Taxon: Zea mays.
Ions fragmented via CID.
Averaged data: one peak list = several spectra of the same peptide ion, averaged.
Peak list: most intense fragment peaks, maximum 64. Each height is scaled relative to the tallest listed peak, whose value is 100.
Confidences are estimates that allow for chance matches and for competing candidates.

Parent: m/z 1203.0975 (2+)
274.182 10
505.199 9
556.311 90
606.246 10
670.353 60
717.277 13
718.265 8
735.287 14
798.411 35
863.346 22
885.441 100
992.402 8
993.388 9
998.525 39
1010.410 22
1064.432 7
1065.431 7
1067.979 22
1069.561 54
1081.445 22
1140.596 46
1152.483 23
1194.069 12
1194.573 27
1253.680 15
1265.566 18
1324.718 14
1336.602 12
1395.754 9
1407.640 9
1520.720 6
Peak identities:
885.441 y8
556.311 y5
670.353 y6
1069.561 y10
1140.596 y11
998.525 y9
798.411 y7
1194.573 precursor-NH3^2
1152.483 b11
1010.410 b9
863.346 b8
1081.445 b10
1265.566 b12
1253.680 y12
1324.718 y13
735.287 b7
717.277 b7-H2O
1336.602 b13
1194.069 precursor-H2O^2
606.246 b6
274.182 y2
993.388 b9-NH3
1395.754 y14
505.199 b5
1407.640 b14
718.265 b7-NH3
992.402 b9-H2O
1520.720 b15
Proposed sequence: SATNMTEQFAALAALSQNPGQVR
Confidence in the match: near certain, 99%
Alternative assignments: none found
Modified residues: none; Chemical formula: C101H165N31O35S; Theoretical neutral mass: 2404.1805 Da; Residues the ladder does not order: S1-M5, P19-Q21, V22-R23